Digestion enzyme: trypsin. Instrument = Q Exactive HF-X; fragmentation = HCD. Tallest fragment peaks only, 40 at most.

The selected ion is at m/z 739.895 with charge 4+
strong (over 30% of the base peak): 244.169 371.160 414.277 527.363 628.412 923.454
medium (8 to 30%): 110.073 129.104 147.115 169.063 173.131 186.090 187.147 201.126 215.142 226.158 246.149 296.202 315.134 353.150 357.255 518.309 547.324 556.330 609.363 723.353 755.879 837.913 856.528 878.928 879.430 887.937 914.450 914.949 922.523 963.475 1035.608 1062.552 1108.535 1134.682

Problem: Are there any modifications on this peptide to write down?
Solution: No, nothing to report.

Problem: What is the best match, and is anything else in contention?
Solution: ANELNKEQFDALHYTAPGTDLTIGLPK
Match probability: 99%

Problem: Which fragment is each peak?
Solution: 110.073 immonium H, 129.104 y1-H2O, 147.115 y1, 169.063 b2-NH3, 186.090 b2, 187.147 internal-LT-CO, 215.142 internal-LT, 226.158 y2-H2O, 244.169 y2, 315.134 b3, 357.255 y3, 371.160 internal-PGTD, 414.277 y4, 527.363 y5, 547.324 y11-H2O^2+, 556.330 y11^2+, 628.412 y6, 755.879 b13^2+, 856.528 y8, 878.928 b15-H2O^2+, 879.430 b15-NH3^2+, 887.937 b15^2+, 914.450 b16-H2O^2+, 914.949 b16-NH3^2+, 923.454 b16^2+, 963.475 b17-NH3^2+, 1108.535 b20^2+